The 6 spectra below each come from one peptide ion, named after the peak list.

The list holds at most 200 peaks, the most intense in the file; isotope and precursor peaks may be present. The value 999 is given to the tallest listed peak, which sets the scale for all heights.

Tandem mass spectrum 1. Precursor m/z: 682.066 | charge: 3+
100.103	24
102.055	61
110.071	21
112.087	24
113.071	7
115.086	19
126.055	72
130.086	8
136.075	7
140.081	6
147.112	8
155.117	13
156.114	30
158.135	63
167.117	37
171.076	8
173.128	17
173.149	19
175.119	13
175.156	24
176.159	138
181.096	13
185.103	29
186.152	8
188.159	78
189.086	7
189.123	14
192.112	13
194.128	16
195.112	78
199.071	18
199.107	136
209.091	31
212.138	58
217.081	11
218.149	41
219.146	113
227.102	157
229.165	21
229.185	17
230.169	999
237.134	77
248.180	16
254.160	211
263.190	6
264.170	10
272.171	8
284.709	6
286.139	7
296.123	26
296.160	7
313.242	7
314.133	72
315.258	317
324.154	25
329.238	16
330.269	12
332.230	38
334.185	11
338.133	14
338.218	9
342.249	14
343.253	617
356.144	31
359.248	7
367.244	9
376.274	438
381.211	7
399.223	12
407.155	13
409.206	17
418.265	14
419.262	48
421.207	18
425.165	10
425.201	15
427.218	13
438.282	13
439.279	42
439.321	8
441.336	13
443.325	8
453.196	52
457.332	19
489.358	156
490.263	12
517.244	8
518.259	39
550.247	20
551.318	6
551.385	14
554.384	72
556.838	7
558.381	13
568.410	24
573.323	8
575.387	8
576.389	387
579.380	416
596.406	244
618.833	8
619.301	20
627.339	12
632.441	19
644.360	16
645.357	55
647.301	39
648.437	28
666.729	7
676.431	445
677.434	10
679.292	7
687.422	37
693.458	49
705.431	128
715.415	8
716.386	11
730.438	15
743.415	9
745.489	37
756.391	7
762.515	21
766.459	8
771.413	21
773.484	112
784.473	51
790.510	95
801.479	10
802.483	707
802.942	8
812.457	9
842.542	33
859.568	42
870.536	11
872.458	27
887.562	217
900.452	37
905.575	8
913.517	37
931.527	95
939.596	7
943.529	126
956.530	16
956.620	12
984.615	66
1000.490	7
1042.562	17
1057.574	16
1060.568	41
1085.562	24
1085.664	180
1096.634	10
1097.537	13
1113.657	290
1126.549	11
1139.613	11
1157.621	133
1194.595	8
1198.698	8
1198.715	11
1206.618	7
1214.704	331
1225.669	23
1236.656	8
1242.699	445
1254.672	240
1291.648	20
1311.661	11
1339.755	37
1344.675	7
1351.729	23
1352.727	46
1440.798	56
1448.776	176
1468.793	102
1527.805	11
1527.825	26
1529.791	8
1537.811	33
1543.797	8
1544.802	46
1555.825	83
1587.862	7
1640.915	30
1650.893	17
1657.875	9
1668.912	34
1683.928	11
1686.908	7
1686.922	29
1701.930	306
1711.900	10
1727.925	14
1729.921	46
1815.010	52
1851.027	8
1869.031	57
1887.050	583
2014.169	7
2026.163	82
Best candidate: [TMT6plex]-LPRPPPPEEPESLK[TMT6plex], confident
Peak identities:
whole tag	230.169
y5+	802.483
b1+	343.253
b9+	1242.699
b4-NH3+	676.431
y1+	376.274
b3-NH3+	579.380
y3+	576.389
a9+	1214.704
a1+	315.258
y13+	1701.930
b8+	1113.657
b3+	596.406
y9+	1254.672
b6+	887.562
internal-PR	254.160
a8+	1085.664
y11+	1448.776
internal-PE	227.102
y2+	489.358
internal-PE-CO	199.107
y8+	1157.621
y4+	705.431
b5-NH3+	773.484
b11+	1468.793
y6+	931.527
b5+	790.510
b12+	1555.825
internal-PP	195.112
internal-PES	314.133
b7+	984.615
immonium E	102.055
a11+	1440.798
internal-PPEE	453.196
y5-H2O+	784.473
b4+	693.458
a6+	859.568
y7+	1060.568
internal-PPPPEE	647.301
internal-PPPPE	518.259
y6-H2O+	913.517
internal-PP-CO	167.117
y4-H2O+	687.422
b10+	1339.755
b13+	1668.912
b12-H2O+	1537.811
internal-PE-H2O	209.091
internal-PEE	356.144
a13+	1640.915
a12+	1527.825
internal-PES-H2O	296.123
internal-PPE	324.154
a3+	568.410
immonium R-NH3	112.087
b9-NH3+	1225.669
y10+	1351.729
a5+	762.515
internal-PPPEE	550.247
internal-PPPE	421.207
internal-ES-H2O	199.071
b13-H2O+	1650.893
y7-H2O+	1042.562
internal-PEE-H2O	338.133
internal-PESL	427.218
y3-H2O+	558.381
a7+	956.620
y11-NH3++	716.386
y8-H2O+	1139.613
y13-H2O+	1683.928
internal-ES	217.081
b6-NH3+	870.536
b4-NH3+ M+1	677.434
b8-NH3+	1096.634
y12++	802.942
y9-H2O++	618.833
y9-H2O+	1236.656
internal-PPEEPE	679.292
y1-NH3+	359.248
y12-NH3+	1587.862
internal-ES-CO	189.086

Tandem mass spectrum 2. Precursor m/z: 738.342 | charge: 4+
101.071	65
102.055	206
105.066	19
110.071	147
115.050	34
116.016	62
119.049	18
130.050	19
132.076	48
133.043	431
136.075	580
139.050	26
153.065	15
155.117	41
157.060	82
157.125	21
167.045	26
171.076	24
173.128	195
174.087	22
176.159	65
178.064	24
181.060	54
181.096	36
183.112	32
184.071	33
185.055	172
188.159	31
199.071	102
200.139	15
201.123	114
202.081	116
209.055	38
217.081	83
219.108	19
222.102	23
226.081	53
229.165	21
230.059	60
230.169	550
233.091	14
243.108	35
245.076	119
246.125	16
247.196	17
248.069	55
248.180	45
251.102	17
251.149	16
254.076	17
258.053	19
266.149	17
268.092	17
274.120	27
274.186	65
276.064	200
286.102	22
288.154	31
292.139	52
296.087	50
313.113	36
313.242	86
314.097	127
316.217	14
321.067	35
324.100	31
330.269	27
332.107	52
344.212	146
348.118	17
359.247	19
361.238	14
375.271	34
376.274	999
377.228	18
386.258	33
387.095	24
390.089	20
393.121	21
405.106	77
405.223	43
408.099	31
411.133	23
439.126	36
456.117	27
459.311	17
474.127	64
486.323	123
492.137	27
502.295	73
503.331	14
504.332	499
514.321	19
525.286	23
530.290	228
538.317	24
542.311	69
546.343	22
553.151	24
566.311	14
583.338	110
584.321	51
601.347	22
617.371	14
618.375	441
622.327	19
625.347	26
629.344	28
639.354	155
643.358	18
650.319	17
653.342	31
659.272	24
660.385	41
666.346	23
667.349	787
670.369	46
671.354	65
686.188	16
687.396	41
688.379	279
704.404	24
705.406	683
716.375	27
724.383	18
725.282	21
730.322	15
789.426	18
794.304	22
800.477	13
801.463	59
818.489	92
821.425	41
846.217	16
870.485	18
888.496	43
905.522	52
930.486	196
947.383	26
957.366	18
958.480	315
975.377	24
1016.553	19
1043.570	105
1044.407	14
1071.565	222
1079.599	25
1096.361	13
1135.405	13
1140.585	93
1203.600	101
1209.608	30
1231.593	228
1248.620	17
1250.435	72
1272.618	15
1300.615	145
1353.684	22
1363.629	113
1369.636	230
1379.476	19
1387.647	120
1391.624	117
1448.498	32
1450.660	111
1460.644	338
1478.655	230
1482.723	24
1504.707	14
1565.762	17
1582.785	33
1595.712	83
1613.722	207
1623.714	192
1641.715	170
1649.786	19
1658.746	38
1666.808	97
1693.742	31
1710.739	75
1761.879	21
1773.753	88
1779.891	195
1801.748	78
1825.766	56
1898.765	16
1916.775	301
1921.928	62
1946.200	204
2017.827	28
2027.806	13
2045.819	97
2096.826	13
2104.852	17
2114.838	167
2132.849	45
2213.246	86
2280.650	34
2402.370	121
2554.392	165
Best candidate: [TMT6plex]-NWHPGHLC[Carbamidomethyl]C[Carbamidomethyl]SYC[Carbamidomethyl]DESLSNQK[TMT6plex], confident
Peak identities:
y1+	376.274
b3+	667.349
y4+	705.406
immonium Y	136.075
whole tag	230.169
y2+	504.332
y3+	618.375
immonium C(cam)	133.043
b10-H2O+	1460.644
b6+	958.480
b13+	1916.775
y4-NH3+	688.379
b10+	1478.655
b2+	530.290
b8+	1231.593
b7+	1071.565
a11+	1613.722
immonium E	102.055
internal-C[Carbamidomethyl]D	276.064
a6+	930.486
internal-SL-CO	173.128
b11-H2O+	1623.714
b11+	1641.715
b15-H2O+	2114.838
a3+	639.354
immonium H	110.071
b1+	344.212
internal-DES-H2O	314.097
y2-H2O+	486.323
internal-DE	245.076
b9+	1391.624
internal-SN	202.081
internal-SL	201.123
a9+	1363.629
a10+	1450.660
a7+	1043.570
internal-ES-H2O	199.071
a8+	1203.600
b14+	2045.819
y5+	818.489
a12+	1773.753
internal-ES	217.081
b12+	1801.748
internal-C[Carbamidomethyl]DE	405.106
a2+	502.295
immonium Q	101.071
internal-C[Carbamidomethyl]S-H2O	230.059
y5-NH3+	801.463
internal-C[Carbamidomethyl]S	248.069
y6+	905.522
internal-DES	332.107
internal-HPG	292.139
b15+	2132.849
y6-NH3+	888.496
internal-PGHL	405.223
b5+	821.425
y4-H2O+	687.396
internal-YC[Carbamidomethyl]D	439.126
internal-C[Carbamidomethyl]C[Carbamidomethyl]	321.067
internal-NQ	243.108
internal-SN-H2O	184.071
internal-SL-H2O	183.112
internal-YC[Carbamidomethyl]	324.100
internal-SLS	288.154
internal-C[Carbamidomethyl]C[Carbamidomethyl]S	408.099
a14+	2017.827
internal-C[Carbamidomethyl]DES	492.137
internal-LC[Carbamidomethyl]	274.120
internal-C[Carbamidomethyl]DE-H2O	387.095
internal-C[Carbamidomethyl]SY	411.133
internal-SN-CO	174.087
y3-NH3+	601.347
internal-C[Carbamidomethyl]SY-H2O	393.121
internal-PGHLC[Carbamidomethyl]C[Carbamidomethyl]	725.282
internal-C[Carbamidomethyl]C[Carbamidomethyl]S-H2O	390.089
y1-NH3+	359.247
y7-H2O+	1016.553
b3-NH3+	650.319
a15+	2104.852
internal-SY	251.102
internal-HL	251.149
b13-H2O+	1898.765
internal-LC[Carbamidomethyl]-CO	246.125
internal-SY-H2O	233.091
a1+	316.217
b14-H2O+	2027.806
y5-H2O+	800.477

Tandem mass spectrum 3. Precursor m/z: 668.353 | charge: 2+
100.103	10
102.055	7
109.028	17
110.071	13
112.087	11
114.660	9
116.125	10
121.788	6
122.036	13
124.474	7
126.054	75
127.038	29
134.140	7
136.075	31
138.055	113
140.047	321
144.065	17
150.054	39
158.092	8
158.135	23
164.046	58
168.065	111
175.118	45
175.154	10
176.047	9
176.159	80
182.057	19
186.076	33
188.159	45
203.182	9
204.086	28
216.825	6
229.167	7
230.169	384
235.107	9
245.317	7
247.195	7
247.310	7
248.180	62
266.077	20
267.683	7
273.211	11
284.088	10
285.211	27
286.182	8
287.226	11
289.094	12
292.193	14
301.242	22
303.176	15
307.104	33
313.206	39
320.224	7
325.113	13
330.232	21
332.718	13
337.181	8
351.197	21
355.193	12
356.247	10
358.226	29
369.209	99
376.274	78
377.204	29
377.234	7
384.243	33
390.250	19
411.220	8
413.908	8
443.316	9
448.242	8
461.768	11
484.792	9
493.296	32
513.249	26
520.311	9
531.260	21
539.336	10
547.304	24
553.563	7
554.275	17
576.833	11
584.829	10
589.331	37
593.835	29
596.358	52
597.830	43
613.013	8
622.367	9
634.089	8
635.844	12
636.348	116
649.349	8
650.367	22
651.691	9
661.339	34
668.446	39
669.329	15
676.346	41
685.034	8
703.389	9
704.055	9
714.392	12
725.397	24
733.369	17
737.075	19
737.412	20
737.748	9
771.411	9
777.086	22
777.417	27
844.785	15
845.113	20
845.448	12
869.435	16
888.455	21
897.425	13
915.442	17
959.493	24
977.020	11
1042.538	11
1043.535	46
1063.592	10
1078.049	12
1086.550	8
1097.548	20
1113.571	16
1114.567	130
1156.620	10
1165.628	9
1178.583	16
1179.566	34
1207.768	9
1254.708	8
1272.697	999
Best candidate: [TMT6plex]-M[Oxidation]AYEGYK[TMT6plex], probable
Peak identities:
whole tag	230.169
precursor-CH4SO++	636.348
y1+	376.274
y3+	596.358
b4-CH4SO+	676.346
b2-CH4SO+	384.243
immonium Y	136.075
b1+	377.204
b3-CH4SO+	547.304
y4+	725.397
y6+	959.493
y5+	888.455
b5-CH4SO+	733.369
y2+	539.336
b2+	448.242
immonium E	102.055

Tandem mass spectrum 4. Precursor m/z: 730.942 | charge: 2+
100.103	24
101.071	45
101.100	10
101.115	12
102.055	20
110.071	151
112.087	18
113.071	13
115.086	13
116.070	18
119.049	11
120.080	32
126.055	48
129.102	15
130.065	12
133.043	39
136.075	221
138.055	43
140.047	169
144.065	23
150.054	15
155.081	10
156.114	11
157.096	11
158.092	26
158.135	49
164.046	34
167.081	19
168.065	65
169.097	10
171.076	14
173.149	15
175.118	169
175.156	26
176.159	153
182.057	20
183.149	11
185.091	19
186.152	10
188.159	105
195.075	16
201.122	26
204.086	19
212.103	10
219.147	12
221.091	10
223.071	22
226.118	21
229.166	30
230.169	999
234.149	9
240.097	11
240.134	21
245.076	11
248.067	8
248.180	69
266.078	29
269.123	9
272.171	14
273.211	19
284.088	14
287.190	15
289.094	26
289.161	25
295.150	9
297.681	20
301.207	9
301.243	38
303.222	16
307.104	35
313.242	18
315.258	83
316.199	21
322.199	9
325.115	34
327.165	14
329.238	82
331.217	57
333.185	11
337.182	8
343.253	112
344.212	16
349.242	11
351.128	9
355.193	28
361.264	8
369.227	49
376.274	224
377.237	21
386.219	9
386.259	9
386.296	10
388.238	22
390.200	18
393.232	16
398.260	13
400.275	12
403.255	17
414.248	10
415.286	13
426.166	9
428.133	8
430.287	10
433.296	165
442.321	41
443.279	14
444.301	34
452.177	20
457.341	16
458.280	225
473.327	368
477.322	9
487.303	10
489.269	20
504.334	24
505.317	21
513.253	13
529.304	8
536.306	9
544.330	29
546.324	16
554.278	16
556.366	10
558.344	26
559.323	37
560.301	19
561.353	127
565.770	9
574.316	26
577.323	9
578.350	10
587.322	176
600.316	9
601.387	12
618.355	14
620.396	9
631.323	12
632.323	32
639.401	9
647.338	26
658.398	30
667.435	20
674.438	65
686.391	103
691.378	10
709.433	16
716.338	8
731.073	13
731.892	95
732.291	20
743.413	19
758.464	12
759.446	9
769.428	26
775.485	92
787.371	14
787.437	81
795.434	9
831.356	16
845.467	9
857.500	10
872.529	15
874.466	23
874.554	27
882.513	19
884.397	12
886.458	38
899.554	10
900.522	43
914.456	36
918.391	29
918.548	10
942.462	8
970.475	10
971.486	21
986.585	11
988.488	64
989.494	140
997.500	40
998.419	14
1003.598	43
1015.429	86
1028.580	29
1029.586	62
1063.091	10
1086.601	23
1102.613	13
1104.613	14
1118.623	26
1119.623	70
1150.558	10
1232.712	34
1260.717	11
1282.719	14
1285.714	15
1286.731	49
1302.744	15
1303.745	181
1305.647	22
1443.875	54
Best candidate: [TMT6plex]-LDEVTIQGK[TMT6plex], confident
Peak identities:
whole tag	230.169
b2+	458.280
y1+	376.274
b3+	587.322
y2+	433.296
y3+	561.353
b1+	343.253
b4+	686.391
y5+	775.485
a1+	315.258
b5+	787.437
y4+	674.438
immonium Q	101.071
b6+	900.522
y7+	1003.598
a3+	559.323
a4+	658.398
y3-NH3+	544.330
b7+	1028.580
y6+	874.554
b5-H2O+	769.428
y8+	1118.623
immonium E	102.055
b6-H2O+	882.513
a6+	872.529
y2-H2O+	415.286
y5-NH3+	758.464
a2+	430.287
a5+	759.446

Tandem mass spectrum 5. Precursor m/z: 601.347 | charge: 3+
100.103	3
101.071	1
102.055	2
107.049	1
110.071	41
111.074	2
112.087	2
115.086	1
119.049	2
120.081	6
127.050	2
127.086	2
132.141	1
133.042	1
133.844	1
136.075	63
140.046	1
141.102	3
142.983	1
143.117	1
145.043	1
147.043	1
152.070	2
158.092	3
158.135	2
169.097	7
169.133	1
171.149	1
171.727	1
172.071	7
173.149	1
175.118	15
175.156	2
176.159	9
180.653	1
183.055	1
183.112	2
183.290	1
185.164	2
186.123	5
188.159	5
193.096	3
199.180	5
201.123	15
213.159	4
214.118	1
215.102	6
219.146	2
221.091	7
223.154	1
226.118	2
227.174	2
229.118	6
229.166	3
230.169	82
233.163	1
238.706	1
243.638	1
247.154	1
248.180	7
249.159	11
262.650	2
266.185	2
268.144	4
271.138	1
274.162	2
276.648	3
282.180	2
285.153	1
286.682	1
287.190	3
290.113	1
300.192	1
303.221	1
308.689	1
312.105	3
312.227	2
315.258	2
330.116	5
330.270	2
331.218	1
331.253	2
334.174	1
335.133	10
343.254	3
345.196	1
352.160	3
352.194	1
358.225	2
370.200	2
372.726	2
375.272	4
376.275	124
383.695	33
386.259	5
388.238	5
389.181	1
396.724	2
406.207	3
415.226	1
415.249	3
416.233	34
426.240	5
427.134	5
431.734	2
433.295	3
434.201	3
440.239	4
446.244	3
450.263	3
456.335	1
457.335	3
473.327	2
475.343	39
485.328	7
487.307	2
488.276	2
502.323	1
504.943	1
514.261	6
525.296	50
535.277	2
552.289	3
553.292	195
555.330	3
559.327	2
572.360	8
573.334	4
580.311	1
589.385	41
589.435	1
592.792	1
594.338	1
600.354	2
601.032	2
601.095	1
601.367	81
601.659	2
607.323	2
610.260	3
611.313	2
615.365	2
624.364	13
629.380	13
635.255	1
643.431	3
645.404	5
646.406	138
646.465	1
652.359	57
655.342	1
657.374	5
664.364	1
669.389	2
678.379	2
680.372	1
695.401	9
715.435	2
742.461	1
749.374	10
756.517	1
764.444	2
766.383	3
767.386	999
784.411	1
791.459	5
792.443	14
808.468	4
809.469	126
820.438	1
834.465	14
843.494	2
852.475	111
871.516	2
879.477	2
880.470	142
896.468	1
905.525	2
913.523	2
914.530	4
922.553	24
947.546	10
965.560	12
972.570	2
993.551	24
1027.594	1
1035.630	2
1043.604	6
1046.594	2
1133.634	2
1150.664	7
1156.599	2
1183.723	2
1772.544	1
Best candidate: [TMT6plex]-GEHVDIIYGNVK[TMT6plex], confident
Peak identities:
b5+	767.386
b3+	553.292
b6+	880.470
y4+	646.406
y5+	809.469
y1+	376.275
a6+	852.475
whole tag	230.169
immonium Y	136.075
b4+	652.359
a3+	525.296
y3+	589.385
immonium H	110.071
y2+	475.343
b2+	416.233
y6+	922.553
b7+	993.551
internal-DI-CO	201.123
y5-NH3+	792.443
a4+	624.364
y4-NH3+	629.380
a7+	965.560
internal-YGN	335.133
b5-H2O+	749.374
y3-NH3+	572.360
internal-GN	172.071
internal-YG	221.091
y8+	1150.664
internal-DI	229.118
internal-VD	215.102
a2+	388.238
internal-II-CO	199.180
internal-NV-CO	186.123
b3-H2O++	268.144
b1+	287.190
internal-YG-CO	193.096
internal-HVD	352.160
internal-YGNV	434.201
y2-H2O+	457.335
y7+	1035.630
immonium E	102.055
immonium H M+1	111.074
y6-NH3+	905.525
b7-H2O++	488.276
internal-II	227.174
b9++	607.323
b3-H2O+	535.277
y5-NH3++	396.724
b6-H2O++	431.734
y8-NH3+	1133.634
y3-NH3++	286.682
internal-NV	214.118
internal-GNV	271.138
b10-H2O++	655.342
internal-IYG	334.174

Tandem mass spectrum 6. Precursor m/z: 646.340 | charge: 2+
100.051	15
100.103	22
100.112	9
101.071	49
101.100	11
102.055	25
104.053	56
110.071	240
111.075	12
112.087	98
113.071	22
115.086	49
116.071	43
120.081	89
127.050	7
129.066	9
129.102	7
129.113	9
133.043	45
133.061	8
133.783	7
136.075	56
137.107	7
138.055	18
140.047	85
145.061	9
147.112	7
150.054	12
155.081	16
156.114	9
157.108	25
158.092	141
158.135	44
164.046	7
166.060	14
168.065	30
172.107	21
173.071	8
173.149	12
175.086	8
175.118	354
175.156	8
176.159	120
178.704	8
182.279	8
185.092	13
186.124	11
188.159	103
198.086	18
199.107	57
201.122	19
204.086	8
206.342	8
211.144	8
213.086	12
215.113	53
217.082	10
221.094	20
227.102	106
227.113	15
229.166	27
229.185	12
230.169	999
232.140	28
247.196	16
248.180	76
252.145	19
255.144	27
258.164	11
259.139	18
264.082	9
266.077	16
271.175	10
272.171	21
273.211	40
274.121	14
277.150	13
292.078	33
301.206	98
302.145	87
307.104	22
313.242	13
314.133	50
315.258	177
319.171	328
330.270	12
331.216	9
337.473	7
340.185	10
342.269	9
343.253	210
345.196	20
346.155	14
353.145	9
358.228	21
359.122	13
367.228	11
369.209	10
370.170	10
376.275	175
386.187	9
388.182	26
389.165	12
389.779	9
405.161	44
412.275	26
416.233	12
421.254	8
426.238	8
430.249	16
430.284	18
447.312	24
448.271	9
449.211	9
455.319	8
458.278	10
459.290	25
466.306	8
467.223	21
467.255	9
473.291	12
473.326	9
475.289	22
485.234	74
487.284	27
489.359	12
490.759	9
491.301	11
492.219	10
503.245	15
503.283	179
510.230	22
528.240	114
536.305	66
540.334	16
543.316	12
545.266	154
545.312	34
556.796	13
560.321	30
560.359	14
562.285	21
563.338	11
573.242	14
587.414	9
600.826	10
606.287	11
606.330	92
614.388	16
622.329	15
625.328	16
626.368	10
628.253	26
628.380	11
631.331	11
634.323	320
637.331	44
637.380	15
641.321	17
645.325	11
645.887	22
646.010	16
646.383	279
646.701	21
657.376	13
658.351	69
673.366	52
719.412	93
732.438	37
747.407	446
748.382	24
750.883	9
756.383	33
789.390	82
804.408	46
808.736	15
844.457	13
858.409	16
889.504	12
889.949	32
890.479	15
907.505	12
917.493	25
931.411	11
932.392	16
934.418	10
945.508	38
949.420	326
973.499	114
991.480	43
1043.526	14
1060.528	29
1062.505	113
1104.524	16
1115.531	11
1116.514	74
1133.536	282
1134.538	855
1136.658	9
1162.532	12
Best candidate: [TMT6plex]-IC[Carbamidomethyl]MLPESGR, confident
Peak identities:
whole tag	230.169
b4+	747.407
y1+	175.118
y3+	319.171
y8+	949.420
b3+	634.323
b1+	343.253
b2+	503.283
a1+	315.258
y5+	545.266
y1-NH3+	158.092
y5-NH3+	528.240
b6+	973.499
immonium R-NH3	112.087
a4+	719.412
a3+	606.330
y3-NH3+	302.145
y7+	789.390
y6+	658.351
immonium M	104.053
y2-NH3+	215.113
internal-PES	314.133
immonium C(cam)	133.043
internal-C[Carbamidomethyl]ML	405.161
precursor-H2O++	637.331
a6+	945.508
b7+	1060.528
y2+	232.140
y1-H2O+	157.108
immonium E	102.055
a2+	475.289
y6-NH3+	641.321
y8-NH3+	932.392
b5+	844.457
y8-H2O+	931.411
internal-LPE	340.185
immonium R	129.113

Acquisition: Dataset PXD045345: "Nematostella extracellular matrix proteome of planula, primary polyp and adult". The sample derives from Nematostella vectensis. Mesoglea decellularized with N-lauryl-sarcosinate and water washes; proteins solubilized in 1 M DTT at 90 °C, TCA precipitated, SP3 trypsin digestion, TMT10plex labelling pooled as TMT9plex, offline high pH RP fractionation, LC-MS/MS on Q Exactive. Protease for the digest: trypsin. The data come from Q Exactive.